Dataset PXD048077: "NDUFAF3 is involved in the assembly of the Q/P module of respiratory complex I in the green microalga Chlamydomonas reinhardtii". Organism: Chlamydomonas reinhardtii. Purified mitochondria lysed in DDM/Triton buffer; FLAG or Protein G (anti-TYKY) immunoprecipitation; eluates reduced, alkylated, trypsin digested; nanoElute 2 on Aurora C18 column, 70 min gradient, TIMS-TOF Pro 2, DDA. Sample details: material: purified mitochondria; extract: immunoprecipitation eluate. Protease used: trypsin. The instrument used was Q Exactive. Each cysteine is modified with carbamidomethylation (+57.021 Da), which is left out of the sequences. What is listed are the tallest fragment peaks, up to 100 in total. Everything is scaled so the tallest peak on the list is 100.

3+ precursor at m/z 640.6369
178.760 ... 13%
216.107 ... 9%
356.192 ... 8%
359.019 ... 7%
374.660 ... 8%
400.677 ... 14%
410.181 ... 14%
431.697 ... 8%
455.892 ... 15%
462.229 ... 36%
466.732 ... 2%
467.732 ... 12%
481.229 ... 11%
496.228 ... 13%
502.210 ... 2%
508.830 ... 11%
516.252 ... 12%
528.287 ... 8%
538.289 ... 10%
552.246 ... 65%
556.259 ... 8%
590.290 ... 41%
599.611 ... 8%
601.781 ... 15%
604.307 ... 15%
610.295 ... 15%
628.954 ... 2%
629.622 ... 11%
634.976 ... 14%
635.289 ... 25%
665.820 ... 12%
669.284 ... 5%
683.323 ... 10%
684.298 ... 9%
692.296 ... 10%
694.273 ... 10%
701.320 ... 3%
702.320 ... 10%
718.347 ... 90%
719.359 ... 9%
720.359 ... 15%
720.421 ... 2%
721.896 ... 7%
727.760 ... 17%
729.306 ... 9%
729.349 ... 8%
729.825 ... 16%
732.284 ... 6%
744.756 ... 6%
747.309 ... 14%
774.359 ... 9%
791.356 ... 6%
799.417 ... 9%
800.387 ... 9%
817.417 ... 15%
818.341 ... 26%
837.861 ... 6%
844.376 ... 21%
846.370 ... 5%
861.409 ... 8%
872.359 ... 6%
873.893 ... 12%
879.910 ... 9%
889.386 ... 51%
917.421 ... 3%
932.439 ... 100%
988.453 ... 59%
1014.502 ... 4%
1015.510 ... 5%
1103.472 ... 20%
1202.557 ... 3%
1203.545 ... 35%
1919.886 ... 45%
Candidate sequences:
* QRDDMTAAVDVQQSEAR - 0.99
PTMs: none; Chemical formula: C75H126N26O31S; Theoretical neutral mass: 1918.8803 Da; Precursor error: +4.5 ppm; Intensity explained: 59%; Cleavages seen: 9 of 16; Species: Chlamydomonas reinhardtii
Peak assignments: y8 at 932.439, y6 at 718.347, b10++ at 552.246, b9 at 988.453, b8 at 889.386, precursor at 1919.886, y5 at 590.290, y4 at 462.229, b7 at 818.341, b10 at 1103.472, b13++ at 729.825, y7 at 817.417, b11++ at 601.781, b7-H2O++ at 400.677, b6 at 747.309, y9++ at 516.252, y7-H2O at 799.417, y7-NH3 at 800.387, b6-H2O at 729.306, internal VQQ at 356.192, b15++ at 837.861, b8-NH3 at 872.359, y9-NH3 isotope at 1015.510, y9-NH3 at 1014.502, y6-NH3 at 701.320, b11 at 1202.557, y8++ at 466.732